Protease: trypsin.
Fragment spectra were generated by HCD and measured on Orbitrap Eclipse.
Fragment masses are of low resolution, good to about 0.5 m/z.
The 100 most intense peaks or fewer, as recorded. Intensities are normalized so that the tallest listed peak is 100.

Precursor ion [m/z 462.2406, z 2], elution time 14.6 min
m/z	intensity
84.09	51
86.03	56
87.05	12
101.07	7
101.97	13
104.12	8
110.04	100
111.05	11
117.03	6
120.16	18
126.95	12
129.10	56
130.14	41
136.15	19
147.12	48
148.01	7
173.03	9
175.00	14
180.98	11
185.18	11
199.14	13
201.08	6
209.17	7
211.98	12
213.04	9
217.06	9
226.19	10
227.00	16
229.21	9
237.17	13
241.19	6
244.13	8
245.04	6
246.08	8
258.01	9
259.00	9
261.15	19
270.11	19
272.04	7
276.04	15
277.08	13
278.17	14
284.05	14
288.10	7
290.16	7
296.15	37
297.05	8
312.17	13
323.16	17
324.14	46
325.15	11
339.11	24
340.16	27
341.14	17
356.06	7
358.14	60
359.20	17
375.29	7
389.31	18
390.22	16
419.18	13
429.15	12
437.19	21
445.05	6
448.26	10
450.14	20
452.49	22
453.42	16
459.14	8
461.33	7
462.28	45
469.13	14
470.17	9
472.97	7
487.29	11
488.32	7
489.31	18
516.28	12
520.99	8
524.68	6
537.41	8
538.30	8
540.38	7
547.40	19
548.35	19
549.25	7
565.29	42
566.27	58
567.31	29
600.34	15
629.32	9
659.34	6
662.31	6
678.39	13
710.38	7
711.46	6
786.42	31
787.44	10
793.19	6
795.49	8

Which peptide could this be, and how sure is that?
HWLEPNK
Assignment confidence: confident

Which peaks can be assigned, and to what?
358.14: y3 | 566.27: b4 | 129.10: y1-H2O | 86.03: L/I immonium | 147.12: y1 | 324.14: b2 | 296.15: a2 | 786.42: y6 | 567.31: b4 isotope | 340.16: y3-H2O | 437.19: b3 | 261.15: y2 | 359.20: y3 isotope | 600.34: y5 | 419.18: b3-H2O | 487.29: y4 | 787.44: y6 isotope | 244.13: y2-NH3 or y4^2+

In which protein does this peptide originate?
FERM domain-containing protein 3 (FRMD3, A2A2Y4), residues 85 to 91.

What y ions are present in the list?
y1, y2, y3, y4, y5 and y6.